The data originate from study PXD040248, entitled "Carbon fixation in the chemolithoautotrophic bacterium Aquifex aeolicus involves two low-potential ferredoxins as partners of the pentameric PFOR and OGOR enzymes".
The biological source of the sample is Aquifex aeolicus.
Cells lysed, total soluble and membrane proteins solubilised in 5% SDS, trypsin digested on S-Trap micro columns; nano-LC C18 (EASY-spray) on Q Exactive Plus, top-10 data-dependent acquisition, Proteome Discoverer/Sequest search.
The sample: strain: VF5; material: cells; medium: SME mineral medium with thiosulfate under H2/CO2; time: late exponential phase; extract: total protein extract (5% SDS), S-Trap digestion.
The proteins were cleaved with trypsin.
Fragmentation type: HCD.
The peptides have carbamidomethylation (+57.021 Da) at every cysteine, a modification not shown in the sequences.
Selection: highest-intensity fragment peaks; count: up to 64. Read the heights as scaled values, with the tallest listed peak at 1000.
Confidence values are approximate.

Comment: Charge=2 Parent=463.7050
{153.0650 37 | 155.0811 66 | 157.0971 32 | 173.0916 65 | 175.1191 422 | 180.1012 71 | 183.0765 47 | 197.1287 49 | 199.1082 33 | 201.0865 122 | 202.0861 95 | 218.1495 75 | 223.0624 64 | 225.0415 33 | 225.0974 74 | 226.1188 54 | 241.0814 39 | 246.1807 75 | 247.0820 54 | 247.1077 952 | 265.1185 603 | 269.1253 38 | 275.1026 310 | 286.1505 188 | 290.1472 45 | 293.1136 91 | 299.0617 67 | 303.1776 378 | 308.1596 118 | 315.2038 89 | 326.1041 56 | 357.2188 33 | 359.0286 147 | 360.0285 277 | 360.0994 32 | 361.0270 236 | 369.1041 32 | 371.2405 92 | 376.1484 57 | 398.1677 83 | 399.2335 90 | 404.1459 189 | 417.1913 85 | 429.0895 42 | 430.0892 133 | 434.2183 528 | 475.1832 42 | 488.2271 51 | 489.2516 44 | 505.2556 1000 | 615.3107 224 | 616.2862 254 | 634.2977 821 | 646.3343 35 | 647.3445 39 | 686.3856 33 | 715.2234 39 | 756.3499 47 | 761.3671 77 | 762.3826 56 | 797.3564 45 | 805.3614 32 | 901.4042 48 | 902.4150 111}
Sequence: EYEAMQR, probability 99%
Elemental formula: C38H59N11O14S
Calculated monoisotopic mass: 925.3964 Da
Precursor mass error: -1.0 ppm
Explained intensity: 55%
Cleavages seen: 6 of 6
Protein match: Large ribosomal subunit protein bL19 (rplS, O67767)
Location: 121-127
Taxon: Aquifex aeolicus
Observed mass: 925.395 Da
Cleavage: one end was not made by the enzyme
Stretches of unproven order: none
Ion assignments:
173.0916: int EA-CO
175.1191: y1
183.0765: int EA-H2O
201.0865: int EA
265.1185: a2
275.1026: b2-H2O
286.1505: y2-NH3
293.1136: b2
303.1776: y2
404.1459: b3-H2O
417.1913: y3-NH3
434.2183: y3
475.1832: b4-H2O
488.2271: y4-NH3
505.2556: y4
616.2862: y5-H2O
634.2977: y5
797.3564: y6